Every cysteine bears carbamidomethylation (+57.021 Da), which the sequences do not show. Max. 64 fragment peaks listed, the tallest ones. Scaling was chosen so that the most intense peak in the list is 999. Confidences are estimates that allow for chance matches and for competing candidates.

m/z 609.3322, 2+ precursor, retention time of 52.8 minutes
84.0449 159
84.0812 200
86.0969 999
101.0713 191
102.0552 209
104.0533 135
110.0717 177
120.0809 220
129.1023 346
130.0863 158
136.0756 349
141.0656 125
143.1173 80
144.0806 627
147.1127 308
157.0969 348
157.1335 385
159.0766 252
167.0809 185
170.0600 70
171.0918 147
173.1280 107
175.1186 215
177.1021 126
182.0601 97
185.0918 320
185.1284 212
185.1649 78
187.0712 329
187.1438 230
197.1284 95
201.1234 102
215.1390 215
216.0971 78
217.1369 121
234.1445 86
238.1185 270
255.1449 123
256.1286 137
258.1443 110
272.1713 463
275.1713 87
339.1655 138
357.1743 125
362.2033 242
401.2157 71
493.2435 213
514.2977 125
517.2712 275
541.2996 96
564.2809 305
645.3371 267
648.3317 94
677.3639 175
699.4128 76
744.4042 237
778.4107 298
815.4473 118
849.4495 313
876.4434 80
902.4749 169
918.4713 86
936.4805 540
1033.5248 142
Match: LAPSATLAMSQK, probability 99%
Theoretical neutral mass: 1216.6486 Da; Precursor mass error: +1.1 ppm; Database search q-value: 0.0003; Residues whose order the peaks leave open: L1-A2
What each peak is:
m/z 84.0449: imm(Q-NH3)
m/z 84.0812: imm(K-NH3)
m/z 86.0969: imm(L/I)
m/z 101.0713: imm(Q)
m/z 104.0533: imm(M)
m/z 129.1023: y(1)-H2O
m/z 130.0863: y(1)-NH3
m/z 147.1127: y(1)
m/z 157.1335: a(2)
m/z 185.1284: b(2)
m/z 238.1185: internal APS-H2O
m/z 256.1286: internal APS
m/z 258.1443: y(2)-NH3
m/z 275.1713: y(2)
m/z 357.1743: internal PSAT
m/z 362.2033: y(3)
m/z 493.2435: y(4)
m/z 517.2712: y(10)++
m/z 541.2996: b(6)
m/z 564.2809: y(5)
m/z 677.3639: y(6)
m/z 778.4107: y(7)
m/z 849.4495: y(8)
m/z 918.4713: y(9)-H2O
m/z 936.4805: y(9)
m/z 1033.5248: y(10)

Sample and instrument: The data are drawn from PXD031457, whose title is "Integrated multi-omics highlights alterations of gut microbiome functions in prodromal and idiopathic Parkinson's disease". Proteins were cut into peptides with trypsin. Instrument = Q Exactive HF.